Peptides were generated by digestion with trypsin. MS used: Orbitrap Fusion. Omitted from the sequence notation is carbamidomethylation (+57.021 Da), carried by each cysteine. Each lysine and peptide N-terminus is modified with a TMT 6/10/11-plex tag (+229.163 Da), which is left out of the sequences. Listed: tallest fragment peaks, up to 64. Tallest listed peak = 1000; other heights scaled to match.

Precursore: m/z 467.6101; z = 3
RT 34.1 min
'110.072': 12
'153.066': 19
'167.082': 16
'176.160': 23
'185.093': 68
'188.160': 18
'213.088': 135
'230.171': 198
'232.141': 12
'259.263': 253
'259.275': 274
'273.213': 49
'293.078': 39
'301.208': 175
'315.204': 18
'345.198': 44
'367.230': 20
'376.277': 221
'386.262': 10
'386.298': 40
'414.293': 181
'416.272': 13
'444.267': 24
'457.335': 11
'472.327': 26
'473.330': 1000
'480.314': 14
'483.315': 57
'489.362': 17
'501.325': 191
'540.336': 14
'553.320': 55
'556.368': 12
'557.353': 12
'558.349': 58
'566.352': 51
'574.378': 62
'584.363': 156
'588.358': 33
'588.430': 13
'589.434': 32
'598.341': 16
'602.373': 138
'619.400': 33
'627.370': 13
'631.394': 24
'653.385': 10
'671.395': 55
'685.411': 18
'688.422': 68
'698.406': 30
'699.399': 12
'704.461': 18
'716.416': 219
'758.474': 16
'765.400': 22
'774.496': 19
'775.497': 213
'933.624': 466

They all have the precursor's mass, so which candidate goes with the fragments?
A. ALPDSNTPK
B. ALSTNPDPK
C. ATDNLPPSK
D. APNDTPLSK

Answer: B
Series b and y, matched ions: 6 for A, 9 for B, 2 for C and 3 for D.

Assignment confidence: high, 99%
Annotation:
| m/z | ion |
|---|---|
| 185.093 | PD-CO internal |
| 213.088 | PD internal |
| 230.171 | tag ion |
| 273.213 | a1 |
| 301.208 | b1 |
| 376.277 | y1 |
| 386.298 | a2 |
| 414.293 | b2 |
| 473.330 | y2 |
| 483.315 | b3-H2O |
| 501.325 | b3 |
| 574.378 | a4 |
| 584.363 | b4-H2O |
| 588.358 | y3 |
| 602.373 | b4 |
| 685.411 | y4 |
| 688.422 | a5 |
| 698.406 | b5-H2O |
| 716.416 | b5 |